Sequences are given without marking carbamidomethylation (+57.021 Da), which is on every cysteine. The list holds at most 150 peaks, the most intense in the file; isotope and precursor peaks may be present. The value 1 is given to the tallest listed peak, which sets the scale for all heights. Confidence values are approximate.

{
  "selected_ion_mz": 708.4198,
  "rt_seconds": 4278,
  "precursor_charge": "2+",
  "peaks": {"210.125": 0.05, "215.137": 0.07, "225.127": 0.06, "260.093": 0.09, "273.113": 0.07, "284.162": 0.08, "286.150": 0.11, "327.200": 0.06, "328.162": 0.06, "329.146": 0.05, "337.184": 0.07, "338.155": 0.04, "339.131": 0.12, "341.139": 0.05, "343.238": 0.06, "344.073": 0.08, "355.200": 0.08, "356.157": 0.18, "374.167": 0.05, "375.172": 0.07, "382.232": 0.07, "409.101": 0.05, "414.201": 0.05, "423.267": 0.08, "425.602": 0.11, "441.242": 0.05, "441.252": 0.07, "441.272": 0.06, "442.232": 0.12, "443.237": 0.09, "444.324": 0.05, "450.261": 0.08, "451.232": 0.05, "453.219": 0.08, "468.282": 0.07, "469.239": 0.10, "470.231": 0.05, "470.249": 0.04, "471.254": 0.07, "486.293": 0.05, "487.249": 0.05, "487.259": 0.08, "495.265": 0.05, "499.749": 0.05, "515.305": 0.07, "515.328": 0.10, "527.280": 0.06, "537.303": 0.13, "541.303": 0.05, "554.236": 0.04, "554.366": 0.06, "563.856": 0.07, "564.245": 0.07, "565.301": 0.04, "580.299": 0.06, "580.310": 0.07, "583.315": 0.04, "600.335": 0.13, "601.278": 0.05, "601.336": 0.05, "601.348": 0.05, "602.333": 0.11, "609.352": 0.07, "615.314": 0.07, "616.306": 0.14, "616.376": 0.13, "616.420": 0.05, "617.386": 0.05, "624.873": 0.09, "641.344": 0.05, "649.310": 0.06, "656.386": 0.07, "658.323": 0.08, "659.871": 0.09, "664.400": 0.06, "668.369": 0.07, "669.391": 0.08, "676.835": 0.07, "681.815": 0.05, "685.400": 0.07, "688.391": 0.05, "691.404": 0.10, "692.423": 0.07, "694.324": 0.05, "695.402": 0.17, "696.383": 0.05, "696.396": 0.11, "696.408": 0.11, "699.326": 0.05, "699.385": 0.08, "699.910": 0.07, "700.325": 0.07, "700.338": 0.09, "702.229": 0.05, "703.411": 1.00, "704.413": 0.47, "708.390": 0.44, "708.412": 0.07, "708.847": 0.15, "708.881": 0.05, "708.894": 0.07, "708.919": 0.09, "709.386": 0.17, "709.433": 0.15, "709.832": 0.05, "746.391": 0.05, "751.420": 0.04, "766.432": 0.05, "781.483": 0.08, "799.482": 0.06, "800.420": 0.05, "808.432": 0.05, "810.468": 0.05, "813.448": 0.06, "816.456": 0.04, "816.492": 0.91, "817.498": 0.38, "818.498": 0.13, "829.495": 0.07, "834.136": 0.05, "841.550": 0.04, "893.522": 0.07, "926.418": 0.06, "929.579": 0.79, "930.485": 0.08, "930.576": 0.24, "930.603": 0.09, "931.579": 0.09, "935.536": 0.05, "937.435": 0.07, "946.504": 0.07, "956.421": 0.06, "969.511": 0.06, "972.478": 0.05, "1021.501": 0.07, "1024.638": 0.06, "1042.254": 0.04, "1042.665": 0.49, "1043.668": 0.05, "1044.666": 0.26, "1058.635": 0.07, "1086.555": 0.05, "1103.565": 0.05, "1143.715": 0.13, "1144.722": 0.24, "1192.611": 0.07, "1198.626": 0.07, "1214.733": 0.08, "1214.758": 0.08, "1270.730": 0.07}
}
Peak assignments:
m/z 215.137: internal TL
m/z 286.150: y2-NH3
m/z 356.157: b4-H2O
m/z 374.167: b4
m/z 469.239: b5-H2O
m/z 470.231: b5-NH3
m/z 487.259: b5
m/z 515.328: y4
m/z 563.856: y10-NH3^2+
m/z 583.315: b6-NH3
m/z 600.335: b6
m/z 601.336: b6 iso1
m/z 616.376: y5
m/z 685.400: y6-H2O
m/z 695.402: b7-H2O
m/z 696.396: b7-NH3
m/z 696.408: b7-H2O iso1
m/z 699.910: parent-NH3^2+
m/z 703.411: y6
m/z 704.413: y6 iso1
m/z 708.412: parent^2+
m/z 799.482: y7-NH3
m/z 816.492: y7
m/z 817.498: y7 iso1
m/z 818.498: y7 iso2
m/z 929.579: y8
m/z 930.576: y8 iso1
m/z 931.579: y8 iso2
m/z 1024.638: y9-H2O
m/z 1042.665: y9
m/z 1043.668: y9 iso1
m/z 1143.715: y10
m/z 1214.758: y11
Top hit: NSATLLLSTIVQR
ID confidence: 99%
Mods: none
Molecular formula: C61H110N18O20
Precursor mass error: +7.5 ppm
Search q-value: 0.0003
Order not shown by the fragments: N1-S2, I10-R13

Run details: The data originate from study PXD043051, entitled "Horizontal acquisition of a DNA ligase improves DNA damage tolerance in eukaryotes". The sample was obtained from Adineta vaga. Recorded for this sample: material: whole animal soluble protein extract. Peptides were produced with trypsin as the protease. Note that the instrument was timsTOF Pro.